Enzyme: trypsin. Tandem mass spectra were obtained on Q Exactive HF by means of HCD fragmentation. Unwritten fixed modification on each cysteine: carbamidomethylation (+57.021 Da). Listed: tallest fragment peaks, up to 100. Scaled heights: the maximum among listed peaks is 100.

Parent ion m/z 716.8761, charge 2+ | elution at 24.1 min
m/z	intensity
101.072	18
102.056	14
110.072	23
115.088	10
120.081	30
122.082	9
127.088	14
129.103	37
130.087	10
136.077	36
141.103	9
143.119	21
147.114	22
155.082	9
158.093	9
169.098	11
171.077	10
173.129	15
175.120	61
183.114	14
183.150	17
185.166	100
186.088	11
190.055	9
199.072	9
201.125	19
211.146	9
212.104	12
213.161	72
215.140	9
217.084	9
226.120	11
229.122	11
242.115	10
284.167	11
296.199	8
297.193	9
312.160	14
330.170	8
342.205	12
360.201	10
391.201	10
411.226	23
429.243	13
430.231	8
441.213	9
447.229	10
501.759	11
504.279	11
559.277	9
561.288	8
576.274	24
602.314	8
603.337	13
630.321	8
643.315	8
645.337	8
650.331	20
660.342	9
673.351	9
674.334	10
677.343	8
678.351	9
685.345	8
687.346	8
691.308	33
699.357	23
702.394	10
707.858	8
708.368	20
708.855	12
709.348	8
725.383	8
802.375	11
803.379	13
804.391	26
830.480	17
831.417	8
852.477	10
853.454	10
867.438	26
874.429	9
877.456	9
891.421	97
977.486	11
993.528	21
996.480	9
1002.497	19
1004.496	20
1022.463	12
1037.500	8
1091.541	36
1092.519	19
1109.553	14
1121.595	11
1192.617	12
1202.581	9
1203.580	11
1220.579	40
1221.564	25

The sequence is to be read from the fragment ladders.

The uncharged mass of the precursor at m/z 716.8761 (2+) is 1431.738 Da.

y series read C-terminus first; origin at water plus a proton (19.018):
y1 175.120: +156.102 = R
y 447.229: +272.109 = an unassigned stretch
y 576.274: +129.045 = E
y 691.308: +115.034 = D
y 804.391: +113.083 = L/I
y 891.421: +87.030 = S
y 1004.496: +113.075 = L/I
y 1091.541: +87.045 = S
y 1220.579: +129.038 = E
Going from the last y ion to the whole peptide (MH+): 212.17 = maybe L/I + V; order not shown

b ions in order from the N-terminus, measured from a proton (1.007):
b2 213.161: +212.154 = maybe L/I + V; order not shown
b3 342.205: +129.044 = E
b4 429.243: +87.038 = S

So far the sequence reads <gap 212.154>ESLSLDE<gap 272.109>R, with masses in place of the unread parts. Each L may be isoleucine.

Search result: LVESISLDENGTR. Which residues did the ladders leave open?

212.154 Da is LV, whose residues add up to 212.152.
272.109 Da is NGT, whose residues add up to 272.112.
Total: 1431.721 Da calculated, 1431.738 Da from the precursor.

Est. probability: 99%
Annotated peaks: a2 185.166 | y8 891.421 | b2 213.161 | y1 175.120 | y11 1220.579 | y10 1091.541 | y6 691.308 | y7 804.391 | y5 576.274 | b4-H2O 411.226 | y9 1004.496 | parent-NH3^2 708.368 | immonium E 102.056 | b4 429.243 | b3 342.205 | y11-H2O iso1 1203.580 | y4 447.229 | y1-NH3 158.093 | y11-H2O 1202.581 | internal ESI 330.170 | parent-H2O^2 707.858